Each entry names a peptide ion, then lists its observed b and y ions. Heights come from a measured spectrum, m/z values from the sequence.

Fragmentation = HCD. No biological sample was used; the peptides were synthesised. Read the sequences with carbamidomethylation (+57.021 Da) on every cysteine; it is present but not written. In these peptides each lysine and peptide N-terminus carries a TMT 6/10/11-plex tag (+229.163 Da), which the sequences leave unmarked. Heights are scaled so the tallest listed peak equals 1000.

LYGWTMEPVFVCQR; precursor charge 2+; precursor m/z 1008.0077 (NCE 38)
343.254 [1000] "b1"
905.466 [820] "y7"
1110.549 [520] "b7"
506.318 [480] "b2"
563.339 [440] "b3"
175.119 [380] "y1"
749.418 [370] "b4"
850.466 [320] "b5"
1266.597 [200] "y10"
1509.698 [190] "y12"
981.507 [180] "b6"
1672.761 [160] "y13"
1165.549 [150] "y9"
303.178 [130] "y2"
463.208 [130] "y3"
709.345 [110] "y5"
1306.670 [90] "b9"
562.277 [80] "y4"
1034.509 [80] "y8"
1453.739 [80] "b10"
1452.676 [60] "y11"

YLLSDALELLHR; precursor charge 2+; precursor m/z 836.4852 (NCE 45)
175.119 [1000] "y1"
393.234 [990] "b1"
821.461 [660] "b5"
506.318 [580] "b2"
851.510 [420] "y7"
892.498 [390] "b6"
538.346 [330] "y4"
619.402 [260] "b3"
312.178 [220] "y2"
1134.624 [170] "b8"
1005.582 [140] "b7"
425.262 [130] "y3"
706.434 [130] "b4"
1053.569 [90] "y9"

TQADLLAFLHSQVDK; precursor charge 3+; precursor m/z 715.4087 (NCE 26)
471.764 [1000] "y6++"
805.462 [740] "y5"
670.382 [730] "b10++"
942.521 [540] "y6"
713.898 [490] "b11++"
827.462 [370] "b13++"
1202.698 [330] "b9"
777.927 [320] "b12++"
491.303 [310] "y2"
718.430 [300] "y4"
590.371 [280] "y3"
376.276 [260] "y1"
884.975 [230] "b14++"
750.443 [200] "y11++"
1089.614 [200] "b8"
528.306 [160] "y7++"
601.840 [160] "y8++"
645.341 [140] "b4"
758.425 [80] "b5"
871.509 [70] "b6"
637.359 [50] "y9++"
1055.605 [40] "y7"
331.218 [30] "b1"
907.504 [30] "y14++"
693.901 [20] "y10++"
843.475 [20] "y13++"
459.276 [10] "b2"

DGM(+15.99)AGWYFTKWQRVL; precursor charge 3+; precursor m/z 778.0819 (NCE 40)
345.197 [1000] "b1"
892.496 [681] "y12++"
402.219 [556] "b2"
529.837 [542] "y6++"
701.409 [514] "y5"
677.313 [417] "b5"
515.330 [389] "y4"
1306.783 [375] "y8"
735.427 [361] "y9++"
387.271 [306] "y3"
1469.847 [292] "y9"
231.170 [278] "y2"
856.977 [264] "y11++"
1159.715 [264] "y7"
549.254 [222] "b3"
653.895 [208] "y8++"
1058.667 [208] "y6"
580.361 [181] "y7++"
863.392 [181] "b6"
620.291 [139] "b4"
828.467 [111] "y10++"
132.102 [69] "y1"
1026.455 [69] "b7"
1712.947 [56] "y11"

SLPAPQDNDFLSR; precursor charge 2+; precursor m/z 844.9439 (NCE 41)
317.202 [1000] "b1"
522.303 [610] "y4"
430.286 [540] "b2"
598.376 [400] "b4"
751.373 [400] "y6"
1259.601 [370] "y11"
175.119 [220] "y1"
1091.512 [190] "y9"
527.339 [80] "b3"
262.151 [70] "y2"
637.330 [70] "y5"
866.400 [70] "y7"
1167.584 [70] "b9"
375.235 [60] "y3"
1162.549 [60] "y10"
1372.686 [50] "y12"
546.259 [40] "y9++"
938.514 [40] "b7"
994.459 [40] "y8"
823.488 [30] "b6"
1514.769 [20] "b12"
1314.653 [10] "b10"

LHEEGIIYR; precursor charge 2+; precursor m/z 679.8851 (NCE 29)
1016.516 [1000] "y8"
343.254 [690] "b1"
454.756 [420] "b6++"
175.119 [390] "y1"
879.457 [370] "y7"
609.356 [310] "b3"
621.372 [300] "y5"
750.414 [290] "y6"
908.504 [280] "b6"
508.762 [270] "y8++"
738.398 [270] "b4"
1021.588 [150] "b7"
1184.651 [150] "b8"
451.266 [130] "y3"
480.313 [130] "b2"
398.214 [100] "b5++"

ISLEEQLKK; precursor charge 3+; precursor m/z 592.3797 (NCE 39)
716.942 [1000] "y8++"
376.276 [880] "y1"
343.254 [600] "b1"
430.286 [440] "b2"
487.842 [380] "y4++"
672.413 [370] "b4"
552.363 [340] "y5++"
673.426 [300] "y7++"
929.514 [270] "b6"
543.370 [250] "b3"
700.432 [210] "b8++"
616.884 [190] "y6++"
733.534 [170] "y2"
423.812 [140] "y3++"
367.270 [120] "y2++"
846.618 [100] "y3"
1042.598 [100] "b7"
974.676 [70] "y4"
1232.761 [60] "y6"
1103.719 [50] "y5"

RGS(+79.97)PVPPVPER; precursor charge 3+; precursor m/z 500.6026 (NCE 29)
500.283 [1000] "y4"
694.388 [810] "y6"
403.710 [750] "b5++"
347.698 [550] "y6++"
305.649 [350] "b3++"
890.509 [190] "y8"
597.336 [140] "y5"
175.119 [120] "y1"
401.214 [50] "y3"
806.412 [50] "b5"
550.297 [40] "b8++"
222.150 [20] "b2++"
299.171 [20] "y5++"
445.758 [20] "y8++"
452.236 [20] "b6++"
663.344 [20] "b10++"

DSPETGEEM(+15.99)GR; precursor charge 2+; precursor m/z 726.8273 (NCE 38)
345.197 [1000] "b1"
432.229 [660] "b2"
658.325 [550] "b4"
945.436 [440] "b7"
1074.479 [340] "b8"
175.119 [260] "y1"
759.372 [220] "b5"
232.140 [190] "y2"
816.394 [190] "b6"
1108.458 [140] "y10"
1021.425 [130] "y9"
379.176 [120] "y3"
508.218 [100] "y4"
795.330 [90] "y7"

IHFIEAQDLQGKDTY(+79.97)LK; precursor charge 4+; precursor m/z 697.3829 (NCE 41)
480.313 [1000] "b2"
376.276 [550] "y1"
627.382 [400] "b3"
343.254 [350] "b1"
314.194 [300] "b3++"
435.258 [260] "b5++"
240.660 [180] "b2++"
489.360 [150] "y2"
681.875 [130] "y7++"
740.466 [130] "b4"
869.508 [130] "b5"
470.776 [100] "b6++"
370.736 [70] "b4++"
592.319 [70] "b8++"
653.365 [70] "y6++"
833.437 [70] "y4"
802.447 [60] "y9++"
732.389 [50] "y3"
859.960 [50] "y10++"
948.464 [50] "y5"
940.545 [40] "b6"

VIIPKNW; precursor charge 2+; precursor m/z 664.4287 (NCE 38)
773.451 [1000] "y4"
442.323 [640] "b2"
555.407 [570] "b3"
329.239 [530] "b1"
886.535 [180] "y5"
999.619 [170] "y6"
562.384 [150] "b6++"
505.362 [80] "b5++"